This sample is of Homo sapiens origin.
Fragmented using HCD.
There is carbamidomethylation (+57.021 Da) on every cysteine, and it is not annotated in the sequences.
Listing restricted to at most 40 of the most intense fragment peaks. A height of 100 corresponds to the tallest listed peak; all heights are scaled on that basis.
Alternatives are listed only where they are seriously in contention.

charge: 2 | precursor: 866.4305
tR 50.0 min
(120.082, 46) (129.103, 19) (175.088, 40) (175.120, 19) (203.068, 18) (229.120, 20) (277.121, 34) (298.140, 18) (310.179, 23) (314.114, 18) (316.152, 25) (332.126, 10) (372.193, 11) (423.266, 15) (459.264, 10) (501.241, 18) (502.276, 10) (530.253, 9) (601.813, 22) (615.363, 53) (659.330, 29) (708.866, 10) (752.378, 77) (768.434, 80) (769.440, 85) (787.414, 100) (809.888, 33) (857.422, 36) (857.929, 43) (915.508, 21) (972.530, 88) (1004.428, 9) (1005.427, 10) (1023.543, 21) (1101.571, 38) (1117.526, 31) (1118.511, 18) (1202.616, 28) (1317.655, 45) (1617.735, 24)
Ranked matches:
- IDSVDTEGKGDIQQAR (0.99)
Error: +1.7 ppm
Explained intensity: 59%
Backbone bonds with an ion: 12 of 15
Protein: BAG family molecular chaperone regulator 5 (BAG5, Q9UL15)
Location: 53-68
Species: Homo sapiens
Order not fixed by the main ion series: G10-D11, Q13-A15
Ion assignments:
y1 175.120
internal-DS 203.068
b2 229.120
b3-18 298.140
b3 316.152
internal-EGKG 372.193
y4 502.276
b5 530.253
y11^2 601.813
y5 615.363
y12^2 659.330
y13^2 708.866
y14^2 752.378
y7 787.414
y15^2 809.888
parent-18^2 857.422
parent-17^2 857.929
y8 915.508
y9 972.530
y10 1101.571
y11 1202.616
y12 1317.655